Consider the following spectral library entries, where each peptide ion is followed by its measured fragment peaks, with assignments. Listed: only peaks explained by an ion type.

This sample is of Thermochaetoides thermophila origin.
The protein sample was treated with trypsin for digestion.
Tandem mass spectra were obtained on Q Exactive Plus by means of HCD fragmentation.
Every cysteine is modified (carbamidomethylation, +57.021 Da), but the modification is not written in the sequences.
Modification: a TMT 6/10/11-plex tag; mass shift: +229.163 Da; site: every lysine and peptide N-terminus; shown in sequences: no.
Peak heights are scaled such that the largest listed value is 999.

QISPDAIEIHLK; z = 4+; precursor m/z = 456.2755
981.627 / 25 y6
868.544 / 200 y5
850.530 / 31 y5-H2O
841.458 / 12 b6
770.423 / 56 b5
739.501 / 194 y4
639.334 / 44 int. PDAIEI
632.875 / 163 y9(2+)
626.417 / 573 y3
623.868 / 20 y9-H2O(2+)
584.349 / 150 y8(2+)
558.343 / 324 b3
540.333 / 76 b3-H2O
530.348 / 48 a3
526.836 / 116 y7(2+)
526.249 / 142 int. PDAIE
493.278 / 19 int. IEIH
491.317 / 72 y6(2+)
489.358 / 554 y2
471.311 / 706 b2
443.317 / 122 a2
434.775 / 75 y5(2+)
429.197 / 70 int. DAIE
425.770 / 54 y5-H2O(2+)
422.252 / 61 y9(3+)
397.206 / 71 int. PDAI
380.192 / 50 int. EIH
376.275 / 467 y1
371.154 / 12 int. SPDA
370.254 / 62 y4(2+)
362.182 / 20 int. EIH-H2O
358.227 / 999 b1
330.233 / 137 a1
314.170 / 60 int. AIE
313.712 / 219 y3(2+)
305.198 / 18 y3-NH3(2+)
300.154 / 50 int. DAI
284.123 / 296 int. PDA
251.149 / 62 int. IH
243.133 / 47 int. IE
230.169 / 149 intact tag
223.155 / 33 int. IH-CO
215.139 / 26 int. IE-CO
213.086 / 199 int. PD
187.071 / 26 int. DA
185.128 / 41 int. AI
185.092 / 52 int. SP
157.133 / 40 int. AI-CO
110.071 / 125 imm(H)
Est. probability: 0.99

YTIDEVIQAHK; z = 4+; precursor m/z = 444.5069
851.433 / 119 b5
833.422 / 26 b5-H2O
825.514 / 94 y5
823.433 / 27 a5
722.391 / 255 b4
712.429 / 221 y4
695.403 / 104 y4-NH3
694.416 / 27 y4-H2O
607.364 / 195 b3
589.353 / 41 b3-H2O
584.828 / 145 y8(2+)
584.370 / 461 y3
579.369 / 58 a3
576.319 / 24 y8-NH3(2+)
527.315 / 60 y7(2+)
518.310 / 66 y7-H2O(2+)
513.333 / 475 y2
494.280 / 999 b2
476.269 / 228 b2-H2O
466.285 / 149 a2
462.794 / 153 y6(2+)
457.228 / 28 int. IDEV
413.260 / 313 y5(2+)
393.232 / 379 b1
376.274 / 401 y1
365.237 / 101 a1
356.718 / 115 y4(2+)
348.204 / 212 y4-NH3(2+)
344.144 / 196 int. DEV
341.217 / 35 int. VIQ
326.133 / 27 int. DEV-H2O
313.187 / 29 int. IQA
292.689 / 114 y3(2+)
257.170 / 172 y2(2+)
245.076 / 341 int. DE
242.149 / 104 int. IQ
230.169 / 215 intact tag
229.118 / 74 int. ID
217.081 / 127 int. DE-CO
213.159 / 22 int. VI
201.123 / 44 int. ID-CO
185.164 / 51 int. VI-CO
110.071 / 58 imm(H)
102.055 / 42 imm(E)
Est. probability: 0.99

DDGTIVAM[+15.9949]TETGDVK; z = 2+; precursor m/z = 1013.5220
1566.827 / 11 y13
1551.698 / 20 b13
1502.823 / 32 y13-CH4SO
1487.702 / 53 b13-CH4SO
1344.754 / 19 y11-CH4SO
1295.666 / 21 y10
1278.599 / 11 b10
1231.671 / 65 y10-CH4SO
1214.607 / 22 b10-CH4SO
1196.600 / 42 y9
1132.603 / 96 y9-CH4SO
1125.562 / 18 y8
1085.563 / 11 b9-CH4SO
1061.566 / 65 y8-CH4SO
1048.513 / 16 b8
1004.518 / 49 prec-H2O(2+)
984.518 / 27 b8-CH4SO
981.523 / 999 prec-CH4SO(2+)
978.530 / 54 y7
961.504 / 12 y7-NH3
901.482 / 102 b7
877.482 / 58 y6
830.444 / 164 b6
802.448 / 53 a6
748.439 / 58 y5
731.375 / 138 b5
713.365 / 19 b5-H2O
703.381 / 52 a5
647.392 / 47 y4
618.292 / 99 b4
590.370 / 15 y3
590.298 / 27 a4
517.244 / 22 b3
475.343 / 207 y2
460.223 / 139 b2
432.228 / 27 a2
376.275 / 96 y1
345.196 / 37 b1
317.201 / 12 a1
230.170 / 74 intact tag
Est. probability: 0.99

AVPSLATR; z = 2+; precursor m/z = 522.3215
869.530 / 177 b7
851.516 / 52 b7-H2O
768.480 / 546 b6
743.440 / 415 y7
740.482 / 41 a6
697.443 / 506 b5
679.431 / 42 b5-H2O
669.448 / 157 a5
644.372 / 999 y6
627.346 / 132 y6-NH3
626.363 / 57 y6-H2O
584.360 / 506 b4
566.349 / 170 b4-H2O
547.319 / 50 y5
513.318 / 276 prec-H2O(2+)
400.275 / 839 b2
372.280 / 206 a2
369.213 / 81 int. PSLA
347.203 / 51 y3
330.176 / 103 y3-NH3
301.207 / 620 b1
298.175 / 50 int. PSL
276.166 / 58 y2
273.211 / 196 a1
259.139 / 267 y2-NH3
230.170 / 691 intact tag
175.118 / 697 y1
158.092 / 183 y1-NH3
112.086 / 69 imm(R-NH3)
Est. probability: 0.99